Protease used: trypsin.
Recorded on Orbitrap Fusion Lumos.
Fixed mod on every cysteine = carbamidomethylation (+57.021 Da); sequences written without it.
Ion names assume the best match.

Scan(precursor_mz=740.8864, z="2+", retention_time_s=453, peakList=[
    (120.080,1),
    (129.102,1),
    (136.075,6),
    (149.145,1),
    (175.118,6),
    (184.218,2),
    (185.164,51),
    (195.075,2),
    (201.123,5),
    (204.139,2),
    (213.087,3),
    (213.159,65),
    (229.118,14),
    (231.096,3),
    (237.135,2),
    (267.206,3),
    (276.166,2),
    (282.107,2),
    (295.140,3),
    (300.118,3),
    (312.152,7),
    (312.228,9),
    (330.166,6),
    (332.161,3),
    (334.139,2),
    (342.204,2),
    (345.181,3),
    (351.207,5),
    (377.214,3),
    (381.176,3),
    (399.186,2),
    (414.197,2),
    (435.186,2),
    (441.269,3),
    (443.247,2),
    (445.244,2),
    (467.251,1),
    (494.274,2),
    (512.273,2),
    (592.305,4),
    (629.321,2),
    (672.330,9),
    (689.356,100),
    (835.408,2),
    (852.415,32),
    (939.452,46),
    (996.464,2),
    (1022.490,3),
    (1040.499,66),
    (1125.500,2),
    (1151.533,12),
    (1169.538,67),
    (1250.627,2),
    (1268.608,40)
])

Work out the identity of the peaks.
136.08 Imm-Y, 175.12 y1, 185.16 a2, 201.12 int. VE-CO, 213.09 int. ET-H2O, 213.16 b2, 229.12 int. VE, 231.10 int. ET, 276.17 y2, 312.15 int. VET-H2O, 312.23 b3, 330.17 int. VET, 342.20 int. LVE, 345.18 y6++, 377.21 y3, 414.20 int. PSQT, 435.19 int. SYPS, 441.27 b4, 443.25 int. LVET, 592.31 y5, 672.33 y6-NH3, 689.36 y6, 852.42 y7, 939.45 y8, 1022.49 y9-H2O, 1040.50 y9, 1151.53 y10-H2O, 1169.54 y10, 1268.61 y11

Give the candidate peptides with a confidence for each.
VLVETSYPSQTTR
Chance of being right: 0.99

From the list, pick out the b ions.
b2, b3 and b4.

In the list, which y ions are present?
y1, y2, y3, y5, y6, y7, y8, y9, y10 and y11.

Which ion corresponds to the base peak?
The signal at m/z 689.356 is annotated y6: the last 6 residues (PSQTTR), charge 1+.